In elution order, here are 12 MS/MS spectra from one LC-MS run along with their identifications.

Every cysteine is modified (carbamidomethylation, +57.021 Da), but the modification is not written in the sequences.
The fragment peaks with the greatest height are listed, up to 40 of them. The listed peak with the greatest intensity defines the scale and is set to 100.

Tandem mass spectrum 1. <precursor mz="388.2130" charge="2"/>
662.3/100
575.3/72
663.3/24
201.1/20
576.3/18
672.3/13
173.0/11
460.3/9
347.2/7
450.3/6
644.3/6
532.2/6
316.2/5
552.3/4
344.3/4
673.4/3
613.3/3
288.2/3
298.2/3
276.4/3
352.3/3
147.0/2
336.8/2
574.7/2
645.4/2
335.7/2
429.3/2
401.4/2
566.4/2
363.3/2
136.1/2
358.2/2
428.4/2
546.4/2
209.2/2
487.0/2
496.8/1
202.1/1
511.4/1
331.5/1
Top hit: ISDLAEK (secure)
Elemental formula: C33H58N8O13 | Precursor error: -1.1 ppm | Intensity explained: 78% | Protein match: DNA-directed RNA polymerase subunit beta' (rpoC, Q5ZZS2) | Location: 1184-1190 | Order not shown by the fragments: A5-E6
Ion assignments: {"147.0": "y1", "347.2": "y3", "460.3": "y4", "575.3": "y5", "662.3": "y6", "201.1": "b2", "316.2": "b3", "429.3": "b4", "644.3": "y6-H2O", "298.2": "b3-H2O", "173.0": "a2", "576.3": "y5 iso1", "663.3": "y6 iso1"}

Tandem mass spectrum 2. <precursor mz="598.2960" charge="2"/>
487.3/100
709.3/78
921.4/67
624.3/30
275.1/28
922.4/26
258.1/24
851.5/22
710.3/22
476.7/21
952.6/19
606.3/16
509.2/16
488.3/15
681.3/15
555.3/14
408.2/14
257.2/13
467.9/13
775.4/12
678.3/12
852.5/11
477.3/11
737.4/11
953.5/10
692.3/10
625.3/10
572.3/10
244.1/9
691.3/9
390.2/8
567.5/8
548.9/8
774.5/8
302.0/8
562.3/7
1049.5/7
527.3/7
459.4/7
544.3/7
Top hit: GWTNIHPDQK (secure)
Elemental formula: C53H78N16O16 | Precursor error: -0.6 ppm | Intensity explained: 85% | Protein match: Uncharacterized protein (mhp493, Q600G2) | Location: 1542-1551 | Order not shown by the fragments: G1-W2
Ion assignments: {"275.1": "y2", "390.2": "y3", "487.3": "y4", "624.3": "y5", "737.4": "y6", "851.5": "y7", "952.6": "y8", "476.7": "y8 2+", "244.1": "b2", "459.4": "b4", "572.3": "b5", "709.3": "b6", "921.4": "b8", "1049.5": "b9", "257.2": "y2-H2O", "258.1": "y2-NH3", "606.3": "y5-H2O", "467.9": "y8-H2O 2+", "555.3": "b5-NH3", "691.3": "b6-H2O", "692.3": "b6-NH3", "544.3": "a5", "681.3": "a6", "488.3": "y4 iso1", "625.3": "y5 iso1", "710.3": "b6 iso1", "852.5": "y7 iso1", "922.4": "b8 iso1", "953.5": "y8 iso1"}

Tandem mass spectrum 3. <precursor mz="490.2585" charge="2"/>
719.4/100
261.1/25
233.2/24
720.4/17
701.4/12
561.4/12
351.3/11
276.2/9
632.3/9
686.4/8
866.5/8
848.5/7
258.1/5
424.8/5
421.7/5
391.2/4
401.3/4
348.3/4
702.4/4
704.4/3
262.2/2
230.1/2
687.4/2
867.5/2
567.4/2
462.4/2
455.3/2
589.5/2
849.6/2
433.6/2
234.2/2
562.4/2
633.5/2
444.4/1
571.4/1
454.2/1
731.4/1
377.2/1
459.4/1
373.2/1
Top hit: IFSAAVDEK (secure)
Elemental formula: C44H70N10O15 | Precursor error: +0.2 ppm | Intensity explained: 89% | Protein match: ABC3 transporter permease C-terminal domain-containing protein (mhp452, Q600K3) | Location: 956-964 | Order not shown by the fragments: A5-V6, E8-K9
Ion assignments: {"276.2": "y2", "391.2": "y3", "561.4": "y5", "632.3": "y6", "719.4": "y7", "866.5": "y8", "261.1": "b2", "348.3": "b3", "704.4": "b7", "258.1": "y2-H2O", "701.4": "y7-H2O", "351.3": "y7-H2O 2+", "848.5": "y8-H2O", "424.8": "y8-H2O 2+", "401.3": "b4-H2O", "686.4": "b7-H2O", "233.2": "a2", "562.4": "y5 iso1", "633.5": "y6 iso1", "687.4": "b7-H2O iso1", "720.4": "y7 iso1", "849.6": "y8-H2O iso1", "867.5": "y8 iso1"}

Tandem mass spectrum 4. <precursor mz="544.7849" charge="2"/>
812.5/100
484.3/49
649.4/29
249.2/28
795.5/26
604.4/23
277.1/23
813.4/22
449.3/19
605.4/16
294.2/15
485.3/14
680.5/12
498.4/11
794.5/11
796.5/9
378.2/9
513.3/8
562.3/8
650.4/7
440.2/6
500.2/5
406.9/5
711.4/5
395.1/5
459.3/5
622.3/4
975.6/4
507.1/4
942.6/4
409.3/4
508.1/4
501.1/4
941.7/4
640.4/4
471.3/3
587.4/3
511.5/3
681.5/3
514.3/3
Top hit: LYYSLAGSSK (secure)
Elemental formula: C50H77N11O16 | Precursor error: +0.2 ppm | Intensity explained: 62% | Protein match: DUF1410 domain-containing protein (mhp446, Q600K9) | Location: 740-749 | Order not shown by the fragments: G7-S9
Ion assignments: {"378.2": "y4", "449.3": "y5", "562.3": "y6", "649.4": "y7", "812.5": "y8", "406.9": "y8 2+", "975.6": "y9", "277.1": "b2", "440.2": "b3", "640.4": "b5", "711.4": "b6", "942.6": "b9", "794.5": "y8-H2O", "795.5": "y8-NH3", "622.3": "b5-H2O", "249.2": "a2", "650.4": "y7 iso1", "796.5": "y8-NH3 iso1", "813.4": "y8 iso1"}

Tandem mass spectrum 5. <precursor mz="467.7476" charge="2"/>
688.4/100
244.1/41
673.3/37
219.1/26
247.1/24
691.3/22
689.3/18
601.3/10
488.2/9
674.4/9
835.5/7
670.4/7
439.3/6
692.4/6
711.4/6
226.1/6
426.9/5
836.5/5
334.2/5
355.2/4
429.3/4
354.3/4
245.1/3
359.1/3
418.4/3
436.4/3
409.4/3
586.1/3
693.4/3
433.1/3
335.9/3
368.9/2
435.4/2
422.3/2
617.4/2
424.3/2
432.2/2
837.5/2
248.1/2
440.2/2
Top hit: VFSLEDPK (secure)
Elemental formula: C43H67N9O14 | Precursor error: -0.1 ppm | Intensity explained: 83% | Protein match: DUF31 domain-containing protein (mhp244, Q601F8) | Location: 951-958 | Order not shown by the fragments: P7-K8
Ion assignments: {"244.1": "y2", "359.1": "y3", "488.2": "y4", "601.3": "y5", "688.4": "y6", "835.5": "y7", "247.1": "b2", "334.2": "b3", "691.3": "b6", "226.1": "y2-H2O", "670.4": "y6-H2O", "429.3": "b4-H2O", "673.3": "b6-H2O", "219.1": "a2", "674.4": "b6-H2O iso1", "689.3": "y6 iso1", "692.4": "b6 iso1", "836.5": "y7 iso1"}

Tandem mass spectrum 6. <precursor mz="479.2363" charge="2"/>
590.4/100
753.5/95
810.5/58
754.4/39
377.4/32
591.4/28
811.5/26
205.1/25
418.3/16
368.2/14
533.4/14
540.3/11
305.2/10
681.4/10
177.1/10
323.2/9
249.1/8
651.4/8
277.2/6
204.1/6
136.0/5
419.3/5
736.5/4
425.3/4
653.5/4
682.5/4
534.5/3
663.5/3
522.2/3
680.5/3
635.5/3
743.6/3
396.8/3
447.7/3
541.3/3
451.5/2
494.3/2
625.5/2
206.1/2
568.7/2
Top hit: FGYGDITGK (secure)
Elemental formula: C44H64N10O14 | Precursor error: -2.4 ppm | Intensity explained: 79% | Protein match: methylmalonate-semialdehyde dehydrogenase (CoA acylating) (mmsA, Q601P8) | Location: 455-463 | Order not shown by the fragments: none
Ion assignments: {"204.1": "y2", "305.2": "y3", "418.3": "y4", "533.4": "y5", "590.4": "y6", "753.5": "y7", "377.4": "y7 2+", "810.5": "y8", "205.1": "b2", "368.2": "b3", "425.3": "b4", "540.3": "b5", "811.5": "b8", "522.2": "b5-H2O", "177.1": "a2", "136.0": "immonium Y", "419.3": "y4 iso1", "534.5": "y5 iso1", "541.3": "b5 iso1", "591.4": "y6 iso1"}

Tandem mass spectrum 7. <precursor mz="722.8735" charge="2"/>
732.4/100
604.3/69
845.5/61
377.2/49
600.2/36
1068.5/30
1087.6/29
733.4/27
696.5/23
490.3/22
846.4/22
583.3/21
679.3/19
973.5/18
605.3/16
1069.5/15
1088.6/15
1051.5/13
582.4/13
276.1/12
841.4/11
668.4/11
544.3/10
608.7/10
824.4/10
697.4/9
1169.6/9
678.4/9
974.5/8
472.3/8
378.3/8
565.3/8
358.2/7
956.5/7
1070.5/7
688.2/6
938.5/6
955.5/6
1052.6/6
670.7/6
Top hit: DLENQIQNLTTR (secure)
Elemental formula: C59H101N19O23 | Precursor error: +0.5 ppm | Intensity explained: 84% | Protein match: Protein GrpE (grpE, Q602D9) | Location: 66-77 | Order not shown by the fragments: D1-L2, T11-R12
Ion assignments: {"276.1": "y2", "377.2": "y3", "490.3": "y4", "604.3": "y5", "732.4": "y6", "845.5": "y7", "973.5": "y8", "1087.6": "y9", "544.3": "y9 2+", "608.7": "y10 2+", "358.2": "b3", "600.2": "b5", "841.4": "b7", "955.5": "b8", "1068.5": "b9", "1169.6": "b10", "956.5": "y8-NH3", "582.4": "b5-H2O", "583.3": "b5-NH3", "824.4": "b7-NH3", "938.5": "b8-NH3", "1051.5": "b9-NH3", "378.3": "y3 iso1", "605.3": "y5 iso1", "733.4": "y6 iso1", "846.4": "y7 iso1", "974.5": "y8 iso1", "1052.6": "b9-NH3 iso1", "1088.6": "y9 iso1"}

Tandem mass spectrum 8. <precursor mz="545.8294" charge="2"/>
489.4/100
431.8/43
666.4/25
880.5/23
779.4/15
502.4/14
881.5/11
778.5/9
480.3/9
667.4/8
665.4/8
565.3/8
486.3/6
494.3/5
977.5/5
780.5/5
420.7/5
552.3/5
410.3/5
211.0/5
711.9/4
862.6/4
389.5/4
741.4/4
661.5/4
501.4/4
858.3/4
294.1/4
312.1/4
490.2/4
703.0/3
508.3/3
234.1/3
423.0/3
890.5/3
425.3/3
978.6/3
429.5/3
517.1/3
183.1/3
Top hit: LPTLTAFISK (secure)
Elemental formula: C52H87N11O14 | Precursor error: +0.8 ppm | Intensity explained: 76% | Protein match: P146 adhesin like-protein, p97 paralog (p146, Q5ZZM3) | Location: 644-653 | Order not shown by the fragments: F7-I8, S9-K10
Ion assignments: {"234.1": "y2", "494.3": "y4", "565.3": "y5", "666.4": "y6", "779.4": "y7", "880.5": "y8", "977.5": "y9", "489.4": "y9 2+", "211.0": "b2", "312.1": "b3", "425.3": "b4", "862.6": "y8-H2O", "431.8": "y8-H2O 2+", "480.3": "y9-H2O 2+", "294.1": "b3-H2O", "508.3": "b5-H2O", "183.1": "a2", "667.4": "y6 iso1", "780.5": "y7 iso1", "881.5": "y8 iso1", "978.6": "y9 iso1"}

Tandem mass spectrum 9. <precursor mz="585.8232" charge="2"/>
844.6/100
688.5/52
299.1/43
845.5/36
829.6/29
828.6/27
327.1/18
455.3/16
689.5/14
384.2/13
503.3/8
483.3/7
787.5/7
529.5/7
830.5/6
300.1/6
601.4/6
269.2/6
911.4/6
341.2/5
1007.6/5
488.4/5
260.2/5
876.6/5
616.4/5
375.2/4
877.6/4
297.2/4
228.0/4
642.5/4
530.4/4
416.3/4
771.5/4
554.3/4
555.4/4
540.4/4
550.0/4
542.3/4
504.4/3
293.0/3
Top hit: YYGVSILDIK (secure)
Elemental formula: C56H87N11O16 | Precursor error: -1.2 ppm | Intensity explained: 69% | Protein match: Chromosomal replication initiator protein DnaA (dnaA, Q602E9) | Location: 375-384 | Order not shown by the fragments: I9-K10
Ion assignments: {"260.2": "y2", "375.2": "y3", "488.4": "y4", "601.4": "y5", "688.5": "y6", "787.5": "y7", "844.6": "y8", "1007.6": "y9", "327.1": "b2", "384.2": "b3", "483.3": "b4", "911.4": "b8", "299.1": "a2", "455.3": "a4", "542.3": "a5", "689.5": "y6 iso1", "845.5": "y8 iso1"}

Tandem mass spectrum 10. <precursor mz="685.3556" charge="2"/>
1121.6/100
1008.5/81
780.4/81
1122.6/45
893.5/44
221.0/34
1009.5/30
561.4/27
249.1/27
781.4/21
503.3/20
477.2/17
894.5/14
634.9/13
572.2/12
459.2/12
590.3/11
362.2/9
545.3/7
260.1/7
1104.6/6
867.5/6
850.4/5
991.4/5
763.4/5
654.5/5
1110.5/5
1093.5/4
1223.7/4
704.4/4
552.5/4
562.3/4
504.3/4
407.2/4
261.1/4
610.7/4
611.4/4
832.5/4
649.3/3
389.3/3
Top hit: TFLDLNYNELK (secure)
Elemental formula: C63H96N14O20 | Precursor error: +3.0 ppm | Intensity explained: 94% | Protein match: Phenylalanine--tRNA ligase beta subunit (pheT, Q601U6) | Location: 389-399 | Order not shown by the fragments: none
Ion assignments: {"260.1": "y2", "389.3": "y3", "503.3": "y4", "780.4": "y6", "893.5": "y7", "1008.5": "y8", "1121.6": "y9", "561.4": "y9 2+", "634.9": "y10 2+", "249.1": "b2", "362.2": "b3", "477.2": "b4", "590.3": "b5", "704.4": "b6", "867.5": "b7", "1110.5": "b9", "1223.7": "b10", "649.3": "y5-NH3", "763.4": "y6-NH3", "991.4": "y8-NH3", "1104.6": "y9-NH3", "459.2": "b4-H2O", "572.2": "b5-H2O", "850.4": "b7-NH3", "1093.5": "b9-NH3", "221.0": "a2", "504.3": "y4 iso1", "781.4": "y6 iso1", "894.5": "y7 iso1", "1009.5": "y8 iso1", "1122.6": "y9 iso1"}

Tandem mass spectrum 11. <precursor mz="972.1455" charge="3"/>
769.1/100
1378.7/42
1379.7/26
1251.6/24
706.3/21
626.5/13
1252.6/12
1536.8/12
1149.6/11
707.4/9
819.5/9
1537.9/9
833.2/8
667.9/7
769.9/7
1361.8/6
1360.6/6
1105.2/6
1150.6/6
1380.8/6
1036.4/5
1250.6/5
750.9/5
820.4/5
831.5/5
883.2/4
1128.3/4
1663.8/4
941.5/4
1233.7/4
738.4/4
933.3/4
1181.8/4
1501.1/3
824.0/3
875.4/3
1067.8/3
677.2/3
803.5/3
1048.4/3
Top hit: VVM[Oxidation]SNLCSEITQPSTPSTFLPDLSFK (probable)
Elemental formula: C128H204N30O43S2 | Precursor error: +0.2 ppm | Intensity explained: 80% | Protein match: Ribonucleoside-diphosphate reductase (nrdE, Q601P3) | Location: 383-408 | Order not shown by the fragments: V1-L6, C7-E9, S14-T15, P16-F19, P21-K26
Ion assignments: {"706.3": "y6", "819.5": "y7", "1251.6": "y11", "626.5": "y11 2+", "1536.8": "y14", "769.1": "y14 2+", "833.2": "y15 2+", "1128.3": "y20 2+", "1036.4": "b9", "1149.6": "b10", "1250.6": "b11", "1378.7": "b12", "738.4": "b13 2+", "1663.8": "b15", "1105.2": "b20 2+", "1360.6": "b12-H2O", "707.4": "y6 iso1", "1150.6": "b10 iso1", "1252.6": "y11 iso1", "1379.7": "b12 iso1", "1537.9": "y14 iso1"}

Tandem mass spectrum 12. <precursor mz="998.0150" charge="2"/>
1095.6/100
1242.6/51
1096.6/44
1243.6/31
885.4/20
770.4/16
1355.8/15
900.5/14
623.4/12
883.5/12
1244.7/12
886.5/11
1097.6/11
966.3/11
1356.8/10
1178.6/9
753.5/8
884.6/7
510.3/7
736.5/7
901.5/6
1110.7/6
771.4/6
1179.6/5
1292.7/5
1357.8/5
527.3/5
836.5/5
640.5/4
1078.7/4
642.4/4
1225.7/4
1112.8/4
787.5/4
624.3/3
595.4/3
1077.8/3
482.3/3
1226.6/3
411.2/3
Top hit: LAIDNLIM[Oxidation]PIDQSNFFK (probable)
Elemental formula: C91H143N21O27S | Precursor error: -1.4 ppm | Intensity explained: 83% | Protein match: ABC transporter ATP binding protein (mhp023, Q602C7) | Location: 347-363 | Order not shown by the fragments: L1-N5, P9-I10, S13-K17
Ion assignments: {"642.4": "y5", "770.4": "y6", "885.4": "y7", "1095.6": "y9", "1242.6": "y10", "1355.8": "y11", "527.3": "b5", "640.5": "b6", "753.5": "b7", "900.5": "b8", "1110.7": "b10", "1225.7": "b11", "1078.7": "y9-NH3", "510.3": "b5-NH3", "623.4": "b6-NH3", "736.5": "b7-NH3", "883.5": "b8-NH3", "771.4": "y6 iso1", "884.6": "b8-NH3 iso1", "886.5": "y7 iso1", "901.5": "b8 iso1", "1096.6": "y9 iso1", "1226.6": "b11 iso1", "1243.6": "y10 iso1", "1356.8": "y11 iso1"}

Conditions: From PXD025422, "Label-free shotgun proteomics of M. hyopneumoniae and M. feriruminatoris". The study's record names Mesomycoplasma hyopneumoniae 232 and Mycoplasma feriruminatoris. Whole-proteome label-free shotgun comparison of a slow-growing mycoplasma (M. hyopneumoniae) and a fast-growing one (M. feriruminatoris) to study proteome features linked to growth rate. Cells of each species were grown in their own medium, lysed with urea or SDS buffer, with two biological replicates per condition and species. Sample details: strain: 232; material: cells; medium: Hayflick medium without glucose with 0.5% sodium pyruvate; time: 48 h growth. The sample was digested using trypsin. The mass spectrometer used was LTQ Orbitrap Velos, with CID as the fragmentation method. Fragments were measured at unit resolution, so match them within 0.5 m/z.